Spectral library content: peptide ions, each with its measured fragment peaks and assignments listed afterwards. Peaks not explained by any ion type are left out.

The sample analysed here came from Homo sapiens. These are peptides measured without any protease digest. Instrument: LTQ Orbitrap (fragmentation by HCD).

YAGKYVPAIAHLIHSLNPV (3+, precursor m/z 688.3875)
110.071	21	imm(H)
136.075	28	imm(Y)
186.123	20	internal GK
207.112	12	a2
215.138	100	y2
235.107	7	b2
257.160	5	internal AGK
329.180	7	y3
420.223	8	b4
448.253	7	internal GKYV
452.224	7	internal HSLN
583.286	14	b5
586.316	6	b11++
603.358	9	internal PAIAHL
642.855	6	b12++
682.353	21	b6
802.936	5	b15-NH3++
811.443	5	b15++
850.444	10	b8
1034.557	6	b10
Posterior probability: 99%

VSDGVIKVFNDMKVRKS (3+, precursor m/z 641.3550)
120.080	34	imm(F)
159.112	68	a2
187.107	46	b2
242.185	25	internal IK
260.087	27	internal SDG
272.123	31	internal DGV
331.160	24	a4
359.155	57	b4
374.727	40	y6++
390.244	18	y3
489.313	36	y4
540.978	16	y14+++
541.313	19	y14+++ 13C
608.331	35	y16+++
612.324	22	y10++
612.832	24	y10++ 13C
617.408	40	y5
676.378	58	y11++
699.402	16	b7
732.919	79	y12++
748.447	41	y6
810.965	45	y14++
859.970	20	y15-NH3++
863.476	20	y7
868.478	56	y15++
911.993	100	y16++
977.515	28	y8
1124.584	71	y9
1223.654	49	y10
1351.745	24	y11
Posterior probability: 99%

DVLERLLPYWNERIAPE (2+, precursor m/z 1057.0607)
245.112	58	y2
585.337	38	y5
613.327	41	b5
828.941	33	y13++
839.498	76	b7
842.936	48	b13++
999.544	96	y16++
1048.543	27	precursor-NH3++
1274.609	100	y10
1387.698	32	y11
1500.763	25	y12
Posterior probability: 99%

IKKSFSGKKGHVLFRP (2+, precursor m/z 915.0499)
631.394	40	y5
730.409	43	y13++
794.454	86	y14++
825.469	72	y7
858.506	27	y15++
953.569	70	y8
1138.673	42	y10
1225.713	46	y11
1372.781	36	y12
1459.802	100	y13
1587.910	31	y14
Posterior probability: 99%